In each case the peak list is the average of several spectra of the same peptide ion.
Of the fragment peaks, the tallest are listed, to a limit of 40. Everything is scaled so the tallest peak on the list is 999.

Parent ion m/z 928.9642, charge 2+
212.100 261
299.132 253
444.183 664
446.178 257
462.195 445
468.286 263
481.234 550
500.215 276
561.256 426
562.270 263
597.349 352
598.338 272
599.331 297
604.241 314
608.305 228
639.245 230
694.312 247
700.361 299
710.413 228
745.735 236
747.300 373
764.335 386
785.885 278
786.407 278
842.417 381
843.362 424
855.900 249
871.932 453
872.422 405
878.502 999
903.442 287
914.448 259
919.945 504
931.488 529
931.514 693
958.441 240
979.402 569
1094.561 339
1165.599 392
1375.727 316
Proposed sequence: NPSYVMADTPAIEALHK
ID confidence: secure, 99%
Theoretical neutral mass: 1855.9138 Da | Intensity explained: 44% | Bond coverage: 11 of 16
Peak identities:
mz,ion
212.100,b2
299.132,b3
444.183,b4-18
462.195,b4
468.286,y4
561.256,b5
710.413,y6
855.900,b16^2
871.932,y16^2
872.422,y16^2 isotope
878.502,y8
919.945,p-18^2
979.402,b9
1094.561,y10
1165.599,y11

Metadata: This sample is of Zea mays origin. Peptides were fragmented with CID.